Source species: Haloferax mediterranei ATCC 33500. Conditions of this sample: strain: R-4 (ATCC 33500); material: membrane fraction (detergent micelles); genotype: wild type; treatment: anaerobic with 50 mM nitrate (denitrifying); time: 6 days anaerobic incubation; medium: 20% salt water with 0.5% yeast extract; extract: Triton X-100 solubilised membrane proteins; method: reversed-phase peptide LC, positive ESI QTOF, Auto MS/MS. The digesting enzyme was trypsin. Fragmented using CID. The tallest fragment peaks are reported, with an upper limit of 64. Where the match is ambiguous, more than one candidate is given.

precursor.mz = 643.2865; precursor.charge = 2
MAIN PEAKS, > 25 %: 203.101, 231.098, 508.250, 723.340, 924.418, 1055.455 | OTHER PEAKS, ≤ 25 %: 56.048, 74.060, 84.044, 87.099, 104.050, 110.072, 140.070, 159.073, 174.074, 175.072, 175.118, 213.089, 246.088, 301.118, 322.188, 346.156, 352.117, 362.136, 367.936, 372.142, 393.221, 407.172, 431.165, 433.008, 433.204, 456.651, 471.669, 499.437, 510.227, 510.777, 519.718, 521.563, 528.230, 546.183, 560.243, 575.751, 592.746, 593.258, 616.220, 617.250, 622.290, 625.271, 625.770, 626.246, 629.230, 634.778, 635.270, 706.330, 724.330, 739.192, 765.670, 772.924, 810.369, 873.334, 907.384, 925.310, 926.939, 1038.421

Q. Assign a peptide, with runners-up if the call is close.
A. TEMNSTNDAFR
Certainty: fairly high, 90%
Runners-up: none

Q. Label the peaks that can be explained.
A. a1 74.06 | immonium E-H2O 84.04 | immonium M 104.05 | y1 175.12 | a2 203.10 | b2-H2O 213.09 | b2 231.10 | internal-MN 246.09 | y2 322.19 | b3 362.14 | y3 393.22 | y4 508.25 | y9-NH3 2+ 519.72 | y9 2+ 528.23 | b5-NH3 546.18 | y10 2+ 592.75 | y5 622.29 | y6 723.34 | y7 810.37 | y8-NH3 907.38 | y8 924.42 | y9-NH3 1038.42 | y9 1055.46

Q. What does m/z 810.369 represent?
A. m/z 810.369 is identified as y7, representing the last 7 residues (STNDAFR), charge 1+.

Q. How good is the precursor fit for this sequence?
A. Calculation gives m/z 643.2775, hence an error of +14.0 ppm.

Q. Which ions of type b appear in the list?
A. b2 and b3.